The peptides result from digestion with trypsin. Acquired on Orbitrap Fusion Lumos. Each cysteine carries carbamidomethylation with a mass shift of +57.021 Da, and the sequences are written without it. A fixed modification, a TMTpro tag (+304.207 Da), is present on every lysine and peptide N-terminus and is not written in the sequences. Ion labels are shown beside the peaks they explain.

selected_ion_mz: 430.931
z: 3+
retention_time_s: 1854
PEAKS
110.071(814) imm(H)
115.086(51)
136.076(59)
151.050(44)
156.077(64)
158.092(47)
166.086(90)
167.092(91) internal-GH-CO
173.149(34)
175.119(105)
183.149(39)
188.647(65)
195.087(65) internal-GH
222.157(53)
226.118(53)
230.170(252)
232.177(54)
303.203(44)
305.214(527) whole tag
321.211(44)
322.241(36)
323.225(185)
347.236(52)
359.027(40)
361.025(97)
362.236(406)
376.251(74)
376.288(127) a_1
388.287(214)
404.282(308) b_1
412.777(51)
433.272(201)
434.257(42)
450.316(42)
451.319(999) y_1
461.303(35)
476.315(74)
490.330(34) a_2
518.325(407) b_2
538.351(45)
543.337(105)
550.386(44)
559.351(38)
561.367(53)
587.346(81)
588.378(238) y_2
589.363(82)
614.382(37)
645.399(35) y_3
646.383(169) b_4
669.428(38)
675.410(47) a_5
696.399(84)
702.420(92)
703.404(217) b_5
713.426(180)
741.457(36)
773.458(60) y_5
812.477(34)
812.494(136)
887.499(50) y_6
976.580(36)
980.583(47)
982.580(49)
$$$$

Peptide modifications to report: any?
No, nothing to report.

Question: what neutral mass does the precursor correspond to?
With 1.00728 as the proton mass, (m/z − 1.00728) × 3 = 1289.771 Da.

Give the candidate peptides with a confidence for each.
- VNGAGHK - good
- VNAGGHK - speculative
The order of two neighbouring residues is in doubt.

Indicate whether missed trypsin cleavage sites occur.
None were missed.

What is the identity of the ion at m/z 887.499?
Ion y_6 is the peak at m/z 887.499: the last 6 residues (NGAGHK), charge 1+.

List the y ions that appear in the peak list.
y1, y2, y3, y5 and y6.

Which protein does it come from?
Proprotein convertase subtilisin/kexin type 6 (Pcsk6, F6XJP7), residues 455 to 461.